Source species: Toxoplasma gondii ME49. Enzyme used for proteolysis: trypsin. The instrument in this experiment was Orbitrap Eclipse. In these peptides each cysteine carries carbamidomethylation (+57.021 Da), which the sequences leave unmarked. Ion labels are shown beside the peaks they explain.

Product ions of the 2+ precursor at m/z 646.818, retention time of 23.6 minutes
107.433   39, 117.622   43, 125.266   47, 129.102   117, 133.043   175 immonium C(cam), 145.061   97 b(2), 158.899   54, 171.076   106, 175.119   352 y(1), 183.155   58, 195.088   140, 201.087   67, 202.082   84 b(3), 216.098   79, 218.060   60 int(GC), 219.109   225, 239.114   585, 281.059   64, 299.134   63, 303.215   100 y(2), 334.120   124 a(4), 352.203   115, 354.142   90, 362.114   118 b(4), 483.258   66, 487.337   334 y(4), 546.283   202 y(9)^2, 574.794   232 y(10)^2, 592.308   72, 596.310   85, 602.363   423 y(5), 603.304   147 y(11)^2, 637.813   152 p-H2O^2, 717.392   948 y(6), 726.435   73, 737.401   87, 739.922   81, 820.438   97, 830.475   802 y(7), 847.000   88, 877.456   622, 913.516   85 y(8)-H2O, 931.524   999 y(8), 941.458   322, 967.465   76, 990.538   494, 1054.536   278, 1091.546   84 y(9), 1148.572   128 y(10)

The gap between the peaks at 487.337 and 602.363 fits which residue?
The gap amounts to 115.026; the matching residue is aspartate (D) at residue mass 115.027.

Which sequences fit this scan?
SGGCTLDDAIKR
Chance of being right: 99%
Not ruled out: nothing close

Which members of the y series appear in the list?
y1, y2, y4, y5, y6, y7, y8, y9, y10 and y11.